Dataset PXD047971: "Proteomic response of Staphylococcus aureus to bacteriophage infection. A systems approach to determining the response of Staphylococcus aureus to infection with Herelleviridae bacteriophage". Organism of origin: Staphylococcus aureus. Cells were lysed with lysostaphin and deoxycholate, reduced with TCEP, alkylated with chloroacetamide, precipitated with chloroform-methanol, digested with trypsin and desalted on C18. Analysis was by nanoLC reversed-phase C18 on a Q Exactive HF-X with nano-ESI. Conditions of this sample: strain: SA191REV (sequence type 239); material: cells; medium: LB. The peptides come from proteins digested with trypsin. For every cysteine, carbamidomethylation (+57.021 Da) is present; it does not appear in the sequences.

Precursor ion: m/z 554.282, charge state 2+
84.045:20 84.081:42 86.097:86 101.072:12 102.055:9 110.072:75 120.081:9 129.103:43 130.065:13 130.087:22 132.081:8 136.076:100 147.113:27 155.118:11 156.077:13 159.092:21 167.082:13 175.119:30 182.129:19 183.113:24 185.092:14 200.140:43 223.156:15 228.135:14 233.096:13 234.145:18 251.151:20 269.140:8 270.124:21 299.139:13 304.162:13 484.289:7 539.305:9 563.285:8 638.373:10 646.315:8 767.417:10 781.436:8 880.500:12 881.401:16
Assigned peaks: 175.119 y1 +R, 781.436 y6, 299.139 a2, 84.045 E-H2O immonium, 86.097 L/I immonium, 102.055 E immonium, 110.072 H immonium, 136.076 Y immonium
Call: YYENIHIR
How sure: 0.80
Probably co-isolated: QVLEVINHR (2+, m/z 554.32): 228.135 b2, 539.305 y4, 638.373 y5, 767.417 y6, 880.500 y7